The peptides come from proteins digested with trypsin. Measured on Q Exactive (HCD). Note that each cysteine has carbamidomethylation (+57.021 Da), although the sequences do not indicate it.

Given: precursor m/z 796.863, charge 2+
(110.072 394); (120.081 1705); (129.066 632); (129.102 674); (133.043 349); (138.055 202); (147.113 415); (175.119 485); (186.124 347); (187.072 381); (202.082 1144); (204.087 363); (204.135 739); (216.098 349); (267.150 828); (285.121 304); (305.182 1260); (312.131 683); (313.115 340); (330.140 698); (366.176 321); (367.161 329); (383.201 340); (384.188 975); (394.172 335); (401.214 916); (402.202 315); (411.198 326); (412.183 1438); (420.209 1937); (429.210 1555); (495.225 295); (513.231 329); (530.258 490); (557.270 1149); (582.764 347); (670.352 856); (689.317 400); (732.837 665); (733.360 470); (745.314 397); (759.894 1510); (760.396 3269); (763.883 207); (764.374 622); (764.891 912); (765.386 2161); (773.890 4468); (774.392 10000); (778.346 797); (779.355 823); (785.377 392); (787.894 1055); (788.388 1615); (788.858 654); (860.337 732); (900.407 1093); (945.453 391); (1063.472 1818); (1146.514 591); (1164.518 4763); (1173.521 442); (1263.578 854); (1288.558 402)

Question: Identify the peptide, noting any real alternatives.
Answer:
1) GASNVTYDDIHN[+0.9840]TGK (prob. 99%)

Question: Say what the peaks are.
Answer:
| m/z | ion |
|---|---|
| 147.113 | y1 |
| 204.135 | y2 |
| 305.182 | y3 |
| 420.209 | y4 |
| 557.270 | y5 |
| 670.352 | y6 |
| 785.377 | y7 |
| 900.407 | y8 |
| 1063.472 | y9 |
| 1164.518 | y10 |
| 582.764 | y10++ |
| 1263.578 | y11 |
| 689.317 | y12++ |
| 732.837 | y13++ |
| 129.066 | b2 |
| 216.098 | b3 |
| 330.140 | b4 |
| 429.210 | b5 |
| 530.258 | b6 |
| 1173.521 | b11 |
| 1288.558 | b12 |
| 129.102 | y1-H2O |
| 186.124 | y2-H2O |
| 402.202 | y4-H2O |
| 384.188 | y7-H2O++ |
| 1146.514 | y10-H2O |
| 312.131 | b4-H2O |
| 313.115 | b4-NH3 |
| 411.198 | b5-H2O |
| 412.183 | b5-NH3 |
| 513.231 | b6-NH3 |
| 401.214 | a5 |
| 202.082 | internal-SN |
| 366.176 | internal-DIH |
| 110.072 | imm. H |

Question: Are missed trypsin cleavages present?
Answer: No, none.